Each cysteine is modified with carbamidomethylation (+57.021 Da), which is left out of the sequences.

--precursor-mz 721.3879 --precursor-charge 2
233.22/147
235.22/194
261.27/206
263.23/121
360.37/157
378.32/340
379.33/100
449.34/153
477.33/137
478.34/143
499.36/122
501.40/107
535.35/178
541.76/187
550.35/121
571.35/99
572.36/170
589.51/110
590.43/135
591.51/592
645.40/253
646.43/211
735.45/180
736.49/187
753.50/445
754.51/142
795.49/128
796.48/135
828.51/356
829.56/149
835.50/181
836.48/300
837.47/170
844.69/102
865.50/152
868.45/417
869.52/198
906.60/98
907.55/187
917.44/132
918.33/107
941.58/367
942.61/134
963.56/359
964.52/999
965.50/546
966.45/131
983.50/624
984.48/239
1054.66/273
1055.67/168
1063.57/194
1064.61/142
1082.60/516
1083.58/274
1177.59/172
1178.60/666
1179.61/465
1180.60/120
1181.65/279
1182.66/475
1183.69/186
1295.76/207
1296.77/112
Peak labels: 535.35 [y4], 753.50 [y6], 868.45 [y7], 983.50 [y8], 1082.60 [y9], 1181.65 [y10], 591.51 [y10^2], 261.27 [b2], 360.37 [b3], 836.48 [b7], 907.55 [b8], 1295.76 [b11], 735.45 [y6-H2O], 736.49 [y6-NH3], 233.22 [a2], 754.51 [y6 M+1], 837.47 [b7 M+1], 869.52 [y7 M+1], 984.48 [y8 M+1], 1083.58 [y9 M+1], 1296.77 [b11 M+1]
Top hit: FLVVDDFATMRK
Certainty: probable, 90%
Modified residues: none; Formula: C66H104N16O18S; Calculated mass: 1440.7435 Da; Share of listed intensity explained: 37%; Cleavages seen: 8 of 11; Residues whose order the peaks leave open: F1-L2, T9-R11

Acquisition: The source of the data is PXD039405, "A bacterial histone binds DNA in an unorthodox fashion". The sample: organism: Bdellovibrio bacteriovorus; material: cells; extract: sucrose gradient top fraction (soluble cytosolic proteins); method: LTQ Orbitrap Velos, CID, 120 min stepped gradient. Cleaved with trypsin. Fragmented using CID. Expect fragment mass errors of up to 0.5 m/z.